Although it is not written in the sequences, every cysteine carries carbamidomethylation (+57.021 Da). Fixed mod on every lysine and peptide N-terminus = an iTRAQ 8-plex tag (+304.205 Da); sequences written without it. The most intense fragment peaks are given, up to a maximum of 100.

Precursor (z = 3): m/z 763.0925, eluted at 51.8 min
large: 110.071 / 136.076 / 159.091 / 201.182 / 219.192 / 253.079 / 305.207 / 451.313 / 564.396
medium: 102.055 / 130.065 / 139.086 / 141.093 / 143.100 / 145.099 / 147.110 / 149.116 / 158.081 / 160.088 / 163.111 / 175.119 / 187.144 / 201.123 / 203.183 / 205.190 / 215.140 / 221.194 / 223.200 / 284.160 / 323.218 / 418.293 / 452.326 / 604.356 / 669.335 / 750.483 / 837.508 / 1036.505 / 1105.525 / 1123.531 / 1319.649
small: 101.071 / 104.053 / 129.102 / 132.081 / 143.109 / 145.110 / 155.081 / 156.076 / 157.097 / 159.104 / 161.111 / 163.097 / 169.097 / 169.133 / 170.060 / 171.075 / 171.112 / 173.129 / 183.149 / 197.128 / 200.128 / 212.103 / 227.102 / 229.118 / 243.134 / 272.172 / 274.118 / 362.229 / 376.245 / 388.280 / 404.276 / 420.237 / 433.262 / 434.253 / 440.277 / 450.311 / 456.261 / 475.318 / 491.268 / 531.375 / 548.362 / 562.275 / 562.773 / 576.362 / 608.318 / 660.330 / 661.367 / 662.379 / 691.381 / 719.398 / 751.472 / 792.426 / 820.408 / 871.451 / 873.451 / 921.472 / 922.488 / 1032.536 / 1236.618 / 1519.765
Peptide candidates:
- GLESTEDSITISWIK (prob. 99%)
Modifications: only the fixed ones
Molecular formula: C88[13C]14H167N23[15N]2O33
Precursor error: -0.5 ppm
Explained intensity: 32%
Backbone bonds with an ion: 13 of 14
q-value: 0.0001
Source protein: Projectin (C7M84_009914, A0A423T5F8)
Position in protein: 4332-4346
Neutral mass: 2286.256 Da
Residues whose order the peaks leave open: T10-I11
Marked peaks: 451.313 = y1; 159.091 = W immonium; 564.396 = y2; 305.207 = tag ion; 837.508 = y4; 1123.531 = b8; 1105.525 = b8-H2O; 750.483 = y3; 604.356 = b3; 1036.505 = b7; 102.055 = E immonium; 1319.649 = b10-H2O; 921.472 = b6; 362.229 = b1; 475.318 = b2; 576.362 = a3; 691.381 = b4; 1236.618 = b9; 792.426 = b5; 1519.765 = b12-H2O

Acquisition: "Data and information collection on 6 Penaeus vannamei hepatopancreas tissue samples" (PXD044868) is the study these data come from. The sample under study is from Penaeus vannamei. Recorded for this sample: material: hepatopancreas; treatment: white spot syndrome virus infection; time: 12 h post infection. Digestion of the proteins employed trypsin. Mass spectrometer used: Q Exactive HF.